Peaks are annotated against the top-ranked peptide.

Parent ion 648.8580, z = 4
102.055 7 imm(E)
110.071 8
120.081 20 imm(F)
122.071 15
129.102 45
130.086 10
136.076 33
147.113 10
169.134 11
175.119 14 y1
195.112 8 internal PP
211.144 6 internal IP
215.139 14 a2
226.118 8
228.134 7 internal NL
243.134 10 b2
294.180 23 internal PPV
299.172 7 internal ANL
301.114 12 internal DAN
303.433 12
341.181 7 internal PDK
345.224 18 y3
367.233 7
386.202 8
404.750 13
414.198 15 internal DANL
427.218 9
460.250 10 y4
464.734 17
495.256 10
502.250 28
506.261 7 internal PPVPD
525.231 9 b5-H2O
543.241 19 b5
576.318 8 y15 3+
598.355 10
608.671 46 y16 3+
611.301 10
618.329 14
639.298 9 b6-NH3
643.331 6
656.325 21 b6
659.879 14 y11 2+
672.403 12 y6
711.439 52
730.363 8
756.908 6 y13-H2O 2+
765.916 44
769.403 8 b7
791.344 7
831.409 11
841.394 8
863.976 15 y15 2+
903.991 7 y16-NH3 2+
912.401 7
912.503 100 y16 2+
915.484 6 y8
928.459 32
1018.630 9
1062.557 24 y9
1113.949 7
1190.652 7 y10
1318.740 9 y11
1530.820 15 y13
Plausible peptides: {"IEDANLIPPVPDKKFQDLVDAVR": "confident"}
Formula: C117H190N30O36; Theoretical neutral mass: 2591.3959 Da; Intensity explained: 53%; Bonds covered: 14 of 22; Order taken from the database: I1-E2, D3-N5, P9-V10, P11-D12, Q16-D17, L18-V19, A21-V22

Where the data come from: Digested with trypsin. Instrument used: Q Exactive HF-X.